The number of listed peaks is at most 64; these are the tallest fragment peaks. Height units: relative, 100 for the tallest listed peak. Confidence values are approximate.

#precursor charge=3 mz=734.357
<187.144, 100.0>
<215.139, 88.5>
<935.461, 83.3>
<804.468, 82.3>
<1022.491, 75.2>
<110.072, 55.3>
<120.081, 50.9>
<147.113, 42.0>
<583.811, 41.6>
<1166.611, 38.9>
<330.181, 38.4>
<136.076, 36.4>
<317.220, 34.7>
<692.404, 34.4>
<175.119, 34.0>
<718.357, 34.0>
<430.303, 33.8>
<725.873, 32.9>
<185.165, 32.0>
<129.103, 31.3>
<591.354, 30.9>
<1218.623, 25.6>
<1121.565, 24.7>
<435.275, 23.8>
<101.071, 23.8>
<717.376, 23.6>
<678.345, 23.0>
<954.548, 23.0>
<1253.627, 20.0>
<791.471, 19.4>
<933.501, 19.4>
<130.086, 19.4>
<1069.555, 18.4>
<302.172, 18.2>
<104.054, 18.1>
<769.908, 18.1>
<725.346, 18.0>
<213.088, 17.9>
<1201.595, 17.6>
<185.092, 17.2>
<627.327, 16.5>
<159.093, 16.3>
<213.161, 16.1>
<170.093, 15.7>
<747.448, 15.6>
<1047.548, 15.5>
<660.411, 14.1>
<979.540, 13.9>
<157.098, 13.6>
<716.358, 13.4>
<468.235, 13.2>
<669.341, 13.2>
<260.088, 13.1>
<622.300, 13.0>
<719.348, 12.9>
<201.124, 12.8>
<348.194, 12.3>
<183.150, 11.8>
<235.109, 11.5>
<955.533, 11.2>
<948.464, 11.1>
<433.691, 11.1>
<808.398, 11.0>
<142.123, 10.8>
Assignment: LTGSYNTM[+15.9949]VGNNEGSMVLGLK
Assignment confidence: more likely than not, 75%
Lower-ranked matches: LTGSYNTM[+15.9949]VGNNEGSMVLGIK, less likely, 25%
I/L variants: identical fragment masses.
Fragment assignments (top candidate): 104.054 is imm(M), 129.103 is y1-H2O, 130.086 is y1-NH3, 136.076 is imm(Y), 147.113 is y1, 187.144 is a2, 215.139 is b2, 317.220 is y3, 430.303 is y4, 660.411 is y6, 719.348 is b7-H2O, 747.448 is y7, 804.468 is y8, 933.501 is y9, 1047.548 is y10, 1201.595 is y12-NH3, 1218.623 is y12

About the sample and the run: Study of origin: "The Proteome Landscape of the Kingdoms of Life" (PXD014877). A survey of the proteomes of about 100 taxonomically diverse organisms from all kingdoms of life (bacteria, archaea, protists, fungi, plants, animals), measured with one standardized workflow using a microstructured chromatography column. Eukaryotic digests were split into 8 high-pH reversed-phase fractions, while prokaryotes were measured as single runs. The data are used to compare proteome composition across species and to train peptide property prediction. The sample: organism: Gallus gallus; fraction: high-pH fraction 7. The proteins had been digested by trypsin. Spectra were recorded on Q Exactive using HCD fragmentation.